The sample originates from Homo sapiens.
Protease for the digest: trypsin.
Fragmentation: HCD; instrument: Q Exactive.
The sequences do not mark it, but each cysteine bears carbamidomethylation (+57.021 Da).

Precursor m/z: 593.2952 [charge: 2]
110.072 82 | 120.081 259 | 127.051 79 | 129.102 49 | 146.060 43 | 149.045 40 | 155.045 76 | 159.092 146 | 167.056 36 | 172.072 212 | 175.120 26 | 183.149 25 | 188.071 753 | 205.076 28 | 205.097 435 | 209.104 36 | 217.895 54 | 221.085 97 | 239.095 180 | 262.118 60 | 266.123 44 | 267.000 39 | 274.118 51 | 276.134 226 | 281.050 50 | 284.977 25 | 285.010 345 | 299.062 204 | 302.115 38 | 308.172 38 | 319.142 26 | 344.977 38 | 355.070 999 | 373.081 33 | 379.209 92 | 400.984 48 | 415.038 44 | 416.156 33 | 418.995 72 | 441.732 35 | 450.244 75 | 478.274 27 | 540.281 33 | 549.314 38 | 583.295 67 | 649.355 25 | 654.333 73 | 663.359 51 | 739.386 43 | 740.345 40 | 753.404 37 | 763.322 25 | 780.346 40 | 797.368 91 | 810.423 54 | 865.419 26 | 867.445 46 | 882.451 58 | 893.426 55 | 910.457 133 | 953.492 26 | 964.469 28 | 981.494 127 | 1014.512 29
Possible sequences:
1. GNFNVAHGLAW (0.99)
Molecular formula: C55H76N16O14
Monoisotopic mass: 1184.5727 Da
Mass error: +2.7 ppm
Matched intensity: 40%
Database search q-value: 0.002
From protein: Stimulator of interferon genes protein (STING1, Q86WV6)
Residues the ladder does not order: G1-N2
Fragment assignments:
205.097 y1
120.081 immonium F
276.134 y2
172.072 b2
159.092 immonium W
910.457 b9
981.494 b10
379.209 int(AHGL)
797.368 b8
110.072 immonium H
155.045 b2-NH3
654.333 y6
583.295 y5
882.451 a9
893.426 b9-NH3
867.445 y8
266.123 int(AHG)
740.345 b7
780.346 b8-NH3
308.172 int(VAH)
302.115 b3-NH3
753.404 y7
416.156 b4-NH3
1014.512 y9
964.469 b10-NH3
953.492 a10
319.142 b3